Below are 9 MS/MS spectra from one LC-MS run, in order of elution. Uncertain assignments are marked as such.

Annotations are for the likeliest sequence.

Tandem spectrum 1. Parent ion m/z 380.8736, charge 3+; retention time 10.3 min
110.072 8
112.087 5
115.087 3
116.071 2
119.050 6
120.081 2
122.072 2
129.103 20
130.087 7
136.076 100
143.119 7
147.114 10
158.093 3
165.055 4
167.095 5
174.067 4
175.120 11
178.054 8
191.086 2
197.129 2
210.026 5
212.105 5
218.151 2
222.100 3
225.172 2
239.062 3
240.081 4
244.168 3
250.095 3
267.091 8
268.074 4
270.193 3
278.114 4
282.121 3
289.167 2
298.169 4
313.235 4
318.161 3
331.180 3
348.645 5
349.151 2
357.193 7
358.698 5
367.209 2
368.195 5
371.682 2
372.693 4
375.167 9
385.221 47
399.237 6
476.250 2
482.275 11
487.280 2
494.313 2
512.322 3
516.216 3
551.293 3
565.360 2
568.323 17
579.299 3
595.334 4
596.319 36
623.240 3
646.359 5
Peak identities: y1 at 175.12, immonium R-NH3 at 112.09, y1-NH3 at 158.09, b6-NH3 at 551.29, y4 at 476.25
Proposed peptide: KEPAAAPDSVR, tentative

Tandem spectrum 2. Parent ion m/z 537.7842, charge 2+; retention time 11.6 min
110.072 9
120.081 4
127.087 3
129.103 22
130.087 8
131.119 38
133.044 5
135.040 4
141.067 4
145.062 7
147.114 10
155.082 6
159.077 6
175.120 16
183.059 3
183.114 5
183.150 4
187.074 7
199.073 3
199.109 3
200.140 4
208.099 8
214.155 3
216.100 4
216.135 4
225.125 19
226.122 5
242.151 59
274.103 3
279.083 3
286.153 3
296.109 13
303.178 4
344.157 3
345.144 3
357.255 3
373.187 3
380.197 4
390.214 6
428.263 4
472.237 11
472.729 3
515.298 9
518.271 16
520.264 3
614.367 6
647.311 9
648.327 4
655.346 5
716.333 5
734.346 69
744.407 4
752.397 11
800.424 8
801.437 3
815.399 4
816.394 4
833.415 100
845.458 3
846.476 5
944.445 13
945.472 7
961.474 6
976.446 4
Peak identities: y7 at 833.42, y6 at 734.35, b2 at 242.15, b2-NH3 at 225.13, y4 at 518.27, y1 at 175.12, y8-NH3 at 944.45, y8-H2O^2 at 472.24, y5 at 647.31, y3 at 390.21, y8 at 961.47, y6-H2O at 716.33, y7-NH3 at 816.39, int QS at 216.10, y2 at 303.18, y7-H2O at 815.40, y8-NH3^2 at 472.73, a2 at 214.16, int QSQ at 344.16, y3-NH3 at 373.19, int SEQ at 345.14, y2-NH3 at 286.15
Proposed peptide: LQVSEQSQR, confident

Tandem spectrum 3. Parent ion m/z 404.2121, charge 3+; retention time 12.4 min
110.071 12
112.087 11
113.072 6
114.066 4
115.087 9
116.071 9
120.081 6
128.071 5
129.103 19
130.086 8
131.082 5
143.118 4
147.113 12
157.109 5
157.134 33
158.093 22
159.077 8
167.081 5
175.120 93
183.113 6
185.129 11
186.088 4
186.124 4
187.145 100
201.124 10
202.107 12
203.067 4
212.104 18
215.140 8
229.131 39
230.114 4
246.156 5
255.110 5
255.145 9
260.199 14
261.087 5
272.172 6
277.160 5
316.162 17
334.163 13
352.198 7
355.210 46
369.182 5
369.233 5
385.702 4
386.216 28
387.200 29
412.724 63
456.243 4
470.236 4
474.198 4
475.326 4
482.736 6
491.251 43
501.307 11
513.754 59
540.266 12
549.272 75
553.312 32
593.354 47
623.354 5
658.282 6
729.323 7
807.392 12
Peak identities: y1 at 175.12, y10^2 at 549.27, y7^2 at 412.72, y9^2 at 513.75, y6^2 at 355.21, a2 at 157.13, y5 at 553.31, y1-NH3 at 158.09, y10-H2O^2 at 540.27, b2 at 185.13, immonium R-NH3 at 112.09, y2-NH3 at 255.15, int AS at 159.08, y3-NH3 at 352.20, y2 at 272.17, y1-H2O at 157.11, b4-H2O at 369.18, y5^2 at 277.16, int AS-CO at 131.08, b9^2 at 470.24, int SD at 203.07, int SDDR at 474.20
Proposed peptide: LASDDRPSPPR, confident

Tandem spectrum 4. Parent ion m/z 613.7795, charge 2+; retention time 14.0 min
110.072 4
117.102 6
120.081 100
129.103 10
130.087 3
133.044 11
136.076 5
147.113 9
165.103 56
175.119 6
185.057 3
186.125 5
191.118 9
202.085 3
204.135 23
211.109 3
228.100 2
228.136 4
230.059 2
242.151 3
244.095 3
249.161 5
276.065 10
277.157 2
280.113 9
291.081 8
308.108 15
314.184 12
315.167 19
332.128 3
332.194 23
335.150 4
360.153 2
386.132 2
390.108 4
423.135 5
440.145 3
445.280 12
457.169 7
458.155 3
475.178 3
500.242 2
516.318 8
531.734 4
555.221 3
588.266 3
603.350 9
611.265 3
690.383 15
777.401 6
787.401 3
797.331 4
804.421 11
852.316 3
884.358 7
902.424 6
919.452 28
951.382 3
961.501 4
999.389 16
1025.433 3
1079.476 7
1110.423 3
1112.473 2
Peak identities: immonium F at 120.08, y9 at 919.45, y2 at 204.14, y3 at 332.19, y3-NH3 at 315.17, b2 at 308.11, y7 at 690.38, y3-H2O at 314.18, y4 at 445.28, y8 at 804.42, immonium C(cam) at 133.04, int C(+57.02)D at 276.07, y1-H2O at 129.10, y6 at 603.35, a2 at 280.11, y1 at 147.11, y5 at 516.32, y10 at 1079.48, y9-NH3 at 902.42, y2-H2O at 186.13, b3 at 423.14, int C(+57.02)DN at 390.11, y10-NH3^2 at 531.73, int IQ at 242.15, int NS at 202.09, y8-NH3 at 787.40, y1-NH3 at 130.09, int NSSA at 360.15
Proposed peptide: FC(+57.02)DNSSAIQGK, confident

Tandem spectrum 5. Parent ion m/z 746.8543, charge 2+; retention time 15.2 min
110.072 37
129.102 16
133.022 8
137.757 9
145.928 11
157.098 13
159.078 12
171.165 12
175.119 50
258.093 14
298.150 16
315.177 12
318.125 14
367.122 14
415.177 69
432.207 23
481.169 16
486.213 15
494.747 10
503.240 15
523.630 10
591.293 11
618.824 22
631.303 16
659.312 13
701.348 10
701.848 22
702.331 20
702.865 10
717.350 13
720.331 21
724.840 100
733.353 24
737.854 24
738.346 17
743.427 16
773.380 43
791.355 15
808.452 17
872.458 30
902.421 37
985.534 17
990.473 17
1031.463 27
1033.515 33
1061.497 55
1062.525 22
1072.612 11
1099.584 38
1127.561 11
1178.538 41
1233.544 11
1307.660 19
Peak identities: y3-NH3 at 415.18, b11 at 1061.50, y1 at 175.12, y8 at 773.38, y11 at 1178.54, y9 at 902.42, a11 at 1033.52, y10 at 1031.46, precursor-H2O^2 at 737.85, y3 at 432.21, b6 at 720.33, y7 at 702.33, b10 at 990.47, precursor-NH3^2 at 738.35, b3-NH3 at 298.15, y6 at 631.30, y4-NH3 at 486.21, y4 at 503.24, b7 at 791.36, int PC(+57.02) at 258.09, y2-NH3 at 318.13, y12-NH3^2 at 659.31, b3 at 315.18, b2 at 159.08, b5 at 591.29
Proposed peptide: TGRFEEAAGAAPC(+57.02)R, confident

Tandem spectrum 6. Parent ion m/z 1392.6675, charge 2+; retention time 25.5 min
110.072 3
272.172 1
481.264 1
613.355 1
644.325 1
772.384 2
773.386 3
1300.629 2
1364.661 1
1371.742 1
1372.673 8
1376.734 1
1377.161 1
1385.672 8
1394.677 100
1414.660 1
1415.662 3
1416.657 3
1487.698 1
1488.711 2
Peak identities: immonium H at 110.07, b6 at 772.38, b4 at 481.26, y2 at 272.17, b5 at 644.33, y5 at 613.36
Proposed peptide: LMVHYQPVAGSDDWGSTPTEQGRPR, tentative

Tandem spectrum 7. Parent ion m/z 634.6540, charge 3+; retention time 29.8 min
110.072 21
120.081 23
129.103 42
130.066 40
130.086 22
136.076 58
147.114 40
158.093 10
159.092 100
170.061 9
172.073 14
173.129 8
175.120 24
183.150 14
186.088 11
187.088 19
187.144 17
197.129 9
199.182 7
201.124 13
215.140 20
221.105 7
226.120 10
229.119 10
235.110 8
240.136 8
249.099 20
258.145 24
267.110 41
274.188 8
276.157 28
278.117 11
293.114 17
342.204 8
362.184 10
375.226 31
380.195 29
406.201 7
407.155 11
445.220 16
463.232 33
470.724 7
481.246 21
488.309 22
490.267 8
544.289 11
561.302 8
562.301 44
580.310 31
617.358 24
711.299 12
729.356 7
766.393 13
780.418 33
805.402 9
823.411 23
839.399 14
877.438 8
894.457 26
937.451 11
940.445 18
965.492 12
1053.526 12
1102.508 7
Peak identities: immonium W at 159.09, immonium Y at 136.08, b5-H2O at 562.30, y1-H2O at 129.10, b2 at 267.11, y2-NH3^2 at 130.07, y1 at 147.11, b4-H2O at 463.23, y6 at 780.42, b5 at 580.31, y3 at 375.23, b3 at 380.20, y2 at 276.16, y7 at 894.46, y2-H2O at 258.15, y5 at 617.36, b7 at 823.41, y4 at 488.31, y1-NH3 at 130.09, b4 at 481.25, immonium H at 110.07, b2-H2O at 249.10, int LT at 215.14, int YE at 293.11, int LT-CO at 187.14, int GN at 172.07, int TV at 201.12, b6 at 766.39, y8 at 965.49, int NA at 186.09, int NY at 278.12, int NYE at 407.16, b8 at 937.45, int VE at 229.12, b3-H2O at 362.18, int NA-CO at 158.09, int LT-H2O at 197.13, b7-H2O at 805.40, y7-NH3 at 877.44, int TV-CO at 173.13, int EIV at 342.20, int YEI at 406.20
Proposed peptide: EHLTVWGNANYEIVEK, confident

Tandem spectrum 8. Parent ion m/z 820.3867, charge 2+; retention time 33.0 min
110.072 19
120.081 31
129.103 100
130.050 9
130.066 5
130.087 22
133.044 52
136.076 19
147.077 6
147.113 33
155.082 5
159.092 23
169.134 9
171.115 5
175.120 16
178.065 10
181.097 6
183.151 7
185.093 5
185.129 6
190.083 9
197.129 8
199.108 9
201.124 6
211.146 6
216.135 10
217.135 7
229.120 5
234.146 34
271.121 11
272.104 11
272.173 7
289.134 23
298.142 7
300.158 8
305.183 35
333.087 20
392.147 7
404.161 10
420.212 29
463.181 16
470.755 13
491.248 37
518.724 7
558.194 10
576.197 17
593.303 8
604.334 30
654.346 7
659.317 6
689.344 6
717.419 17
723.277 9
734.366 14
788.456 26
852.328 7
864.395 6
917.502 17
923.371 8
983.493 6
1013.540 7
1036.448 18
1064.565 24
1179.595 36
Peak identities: y1-H2O at 129.10, immonium C(cam) at 133.04, y5 at 491.25, y11 at 1179.60, y3 at 305.18, y2 at 234.15, y1 at 147.11, immonium F at 120.08, y6 at 604.33, y4 at 420.21, y8 at 788.46, y10 at 1064.57, int C(+57.02)K at 289.13, y1-NH3 at 130.09, b3 at 333.09, b9 at 1036.45, y7 at 717.42, y9 at 917.50, y13^2 at 734.37, b5-H2O at 558.19, y2-H2O at 216.14, int DC(+57.02)K at 404.16, b6 at 723.28, b8 at 923.37, int LAD at 300.16, y12^2 at 654.35, b7 at 852.33, int DFE at 392.15, b9^2 at 518.72, int AL at 185.13
Proposed peptide: GDC(+57.02)KDFEALLADASK, confident

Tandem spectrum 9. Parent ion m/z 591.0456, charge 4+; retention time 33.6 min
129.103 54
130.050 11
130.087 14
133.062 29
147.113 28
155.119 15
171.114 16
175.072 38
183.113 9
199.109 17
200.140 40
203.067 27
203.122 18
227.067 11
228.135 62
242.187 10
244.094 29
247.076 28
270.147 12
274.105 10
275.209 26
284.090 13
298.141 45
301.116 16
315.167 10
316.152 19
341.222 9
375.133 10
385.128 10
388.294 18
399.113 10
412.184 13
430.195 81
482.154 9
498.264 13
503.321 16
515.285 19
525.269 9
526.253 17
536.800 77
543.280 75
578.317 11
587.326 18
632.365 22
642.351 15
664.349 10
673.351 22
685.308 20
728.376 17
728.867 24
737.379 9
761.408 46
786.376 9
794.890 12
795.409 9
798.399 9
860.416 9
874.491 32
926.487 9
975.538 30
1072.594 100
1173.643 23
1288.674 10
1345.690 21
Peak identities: y9 at 1072.59, b4 at 430.20, y9^2 at 536.80, b5 at 543.28, int LN at 228.14, y1-H2O at 129.10, y6 at 761.41, b3-H2O at 298.14, int LN-CO at 200.14, a2 at 175.07, y7 at 874.49, y8 at 975.54, int DQ at 244.09, int MD at 247.08, y1 at 147.11, b2 at 203.07, y2 at 275.21, y13-NH3^2 at 728.87, y10 at 1173.64, y5 at 632.37, y12^2 at 673.35, y12 at 1345.69, int PTLEED at 685.31, a5 at 515.29, b3 at 316.15, y3 at 388.29, y10^2 at 587.33, y13-H2O^2 at 728.38, b5-NH3 at 526.25, int TP at 199.11, int TP-CO at 171.11, y4 at 503.32, int DQG at 301.12, b6 at 642.35, y1-NH3 at 130.09, b4-H2O at 412.18, y14^2 at 794.89, y10-H2O^2 at 578.32, int MDQ at 375.13, y12-H2O^2 at 664.35, y11 at 1288.67, int GDT at 274.11, int SLN at 315.17, int LK at 242.19, y15^2 at 860.42, y14-NH3^2 at 786.38, b5-H2O at 525.27, y13^2 at 737.38, int LNI at 341.22
Proposed peptide: DSLNIVMDQGDTPTLEEDLKK, confident

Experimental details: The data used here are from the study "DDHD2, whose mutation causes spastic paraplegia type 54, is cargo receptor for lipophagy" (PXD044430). Sample from Homo sapiens. The study sought to define the protein interaction partners of DDHD2, whose mutation causes spastic paraplegia type 54. FLAG-tagged DDHD2 was transiently expressed in 293T cells treated with oleic acid, immunoprecipitated with anti-FLAG beads, and the co-purified proteins were identified by mass spectrometry. Sample details: strain: 293T; material: cell lysate; genotype: FLAG-DDHD2 overexpression; treatment: oleic acid; extract: anti-FLAG immunoprecipitation. Peptides were produced with trypsin as the protease. Acquisition details: instrument Orbitrap Fusion Lumos, fragmentation HCD.